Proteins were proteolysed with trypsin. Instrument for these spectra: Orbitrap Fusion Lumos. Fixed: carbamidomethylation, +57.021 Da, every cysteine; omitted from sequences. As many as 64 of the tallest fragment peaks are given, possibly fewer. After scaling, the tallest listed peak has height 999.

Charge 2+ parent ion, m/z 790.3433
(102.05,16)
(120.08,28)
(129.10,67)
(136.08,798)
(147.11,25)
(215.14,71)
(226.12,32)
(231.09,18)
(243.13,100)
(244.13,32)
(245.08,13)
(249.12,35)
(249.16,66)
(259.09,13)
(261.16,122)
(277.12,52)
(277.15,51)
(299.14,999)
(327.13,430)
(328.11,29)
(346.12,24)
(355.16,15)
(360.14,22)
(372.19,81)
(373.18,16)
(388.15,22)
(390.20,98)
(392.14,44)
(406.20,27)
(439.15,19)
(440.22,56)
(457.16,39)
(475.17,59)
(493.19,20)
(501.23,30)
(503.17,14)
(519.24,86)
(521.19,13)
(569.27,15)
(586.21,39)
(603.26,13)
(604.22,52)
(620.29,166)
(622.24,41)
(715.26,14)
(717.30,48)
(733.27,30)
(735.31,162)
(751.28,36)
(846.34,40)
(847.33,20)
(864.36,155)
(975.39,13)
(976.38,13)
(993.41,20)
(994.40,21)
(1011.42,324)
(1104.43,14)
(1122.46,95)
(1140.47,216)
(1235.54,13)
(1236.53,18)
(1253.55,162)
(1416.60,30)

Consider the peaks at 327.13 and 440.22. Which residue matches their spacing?
The interval measures 113.09 and matches leucine or isoleucine (L/I), residue mass 113.08.

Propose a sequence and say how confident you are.
YYLEFEDTEENK
Match probability: 0.99
Other possibilities: nothing close

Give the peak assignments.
{"y1": 147.11, "y2": 261.16, "y3": 390.20, "y4": 519.24, "y5": 620.29, "y6": 735.31, "y7": 864.36, "y8": 1011.42, "y9": 1140.47, "y10": 1253.55, "y11": 1416.60, "b2": 327.13, "b3": 440.22, "y1-H2O": 129.10, "y2-NH3": 244.13, "y3-H2O": 372.19, "y4-H2O": 501.23, "y5-NH3": 603.26, "y6-H2O": 717.30, "y7-H2O": 846.34, "y7-NH3": 847.33, "y8-H2O": 993.41, "y8-NH3": 994.40, "y9-H2O": 1122.46, "y10-H2O": 1235.54, "y10-NH3": 1236.53, "a2": 299.14, "LE-CO internal": 215.14, "LE internal": 243.13, "ED internal": 245.08, "EF-CO internal": 249.12, "YL-CO internal": 249.16, "EE internal": 259.09, "EF internal": 277.12, "YL internal": 277.15, "EDT internal": 346.12, "TEE internal": 360.14, "FED internal": 392.14, "EDTE internal": 475.17, "FEDT internal": 493.19, "EFED internal": 521.19, "immonium E": 102.05, "immonium F": 120.08, "immonium Y": 136.08}

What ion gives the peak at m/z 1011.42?
Ion y8 is the peak at m/z 1011.42: the last 8 residues (FEDTEENK), charge 1+.

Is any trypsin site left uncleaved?
The peptide contains none.

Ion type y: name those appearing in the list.
y1, y2, y3, y4, y5, y6, y7, y8, y9, y10 and y11.